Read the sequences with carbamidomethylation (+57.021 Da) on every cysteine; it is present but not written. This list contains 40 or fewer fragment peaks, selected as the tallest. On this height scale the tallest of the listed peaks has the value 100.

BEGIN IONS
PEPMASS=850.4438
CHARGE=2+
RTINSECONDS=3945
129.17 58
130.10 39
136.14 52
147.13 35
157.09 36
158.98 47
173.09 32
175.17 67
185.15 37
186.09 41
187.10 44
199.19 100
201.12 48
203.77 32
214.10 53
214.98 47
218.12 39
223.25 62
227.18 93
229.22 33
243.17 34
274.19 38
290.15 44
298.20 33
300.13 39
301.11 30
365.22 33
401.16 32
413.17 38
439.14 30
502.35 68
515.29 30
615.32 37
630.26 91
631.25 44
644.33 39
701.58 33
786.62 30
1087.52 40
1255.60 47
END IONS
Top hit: ILADWDNELKHFAK [0.99]
Modifications: none | Chemical formula: C79H118N20O22 | Precursor error: +0.1 ppm | Matched intensity: 40% | Backbone bonds with an ion: 8 of 13 | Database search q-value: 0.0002 | Precursor neutral mass: 1698.873 Da | Residues the ladder does not order: W5-L9
Assigned peaks: 147.13 -> y1, 218.12 -> y2, 365.22 -> y3, 502.35 -> y4, 630.26 -> y5, 644.33 -> y10^2, 227.18 -> b2, 298.20 -> b3, 413.17 -> b4, 129.17 -> y1-18, 199.19 -> a2, 158.98 -> imm(W), 631.25 -> y5 iso1

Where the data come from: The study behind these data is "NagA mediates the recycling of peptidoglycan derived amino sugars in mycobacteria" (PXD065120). The sample comes from Mycolicibacterium smegmatis. Experimental condition: material: whole cells; medium: Middlebrook 7H9; time: mid-exponential phase (OD600 0.8); genotype: nagA deletion mutant. Digestion protease: trypsin. Data were collected on Orbitrap Fusion. Fragment tolerance: 0.5 m/z.